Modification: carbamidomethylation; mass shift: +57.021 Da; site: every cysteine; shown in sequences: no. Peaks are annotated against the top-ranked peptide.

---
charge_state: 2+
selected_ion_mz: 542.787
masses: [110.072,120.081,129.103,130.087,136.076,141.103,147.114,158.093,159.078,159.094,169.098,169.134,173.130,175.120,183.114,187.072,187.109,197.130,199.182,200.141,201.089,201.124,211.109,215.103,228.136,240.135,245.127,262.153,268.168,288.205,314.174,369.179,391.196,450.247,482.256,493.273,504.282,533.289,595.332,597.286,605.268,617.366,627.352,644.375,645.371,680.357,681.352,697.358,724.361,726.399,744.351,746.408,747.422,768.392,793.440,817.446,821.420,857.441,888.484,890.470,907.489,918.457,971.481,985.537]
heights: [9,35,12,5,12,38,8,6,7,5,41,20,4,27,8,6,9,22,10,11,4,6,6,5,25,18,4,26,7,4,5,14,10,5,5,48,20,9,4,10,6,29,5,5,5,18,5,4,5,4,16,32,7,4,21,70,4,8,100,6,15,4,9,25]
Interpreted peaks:
ion	m/z
Imm-F	120.081
y1-NH3+	158.093
y1+	175.120
a2+	200.141
b2-NH3+	211.109
b2+	228.136
y3+	450.247
y4-CH4SO+	533.289
y4+	597.286
y5-CH4SO+	680.357
y5+	744.351
y6-CH4SO+	793.440
y6+	857.441
y7-CH4SO+	907.489
y7+	971.481
Likeliest peptide: INLFM(+15.99)QFR
Match probability: 0.99
Other possibilities: none
Calculated mass: 1083.5535 Da
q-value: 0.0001
Observed mass: 1083.559 Da
Order not fixed by the main ion series: Q6-F7

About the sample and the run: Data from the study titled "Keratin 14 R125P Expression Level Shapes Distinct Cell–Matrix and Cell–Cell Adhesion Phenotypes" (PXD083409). The sample was obtained from Homo sapiens. Sample conditions: material: integrin adhesion complexes from keratinocytes; time: 72 h culture; extract: DTBP-crosslinked integrin adhesion complex isolation, in-gel trypsin digestion. Digestion enzyme: trypsin. The mass spectrometer used for acquisition was Q Exactive HF.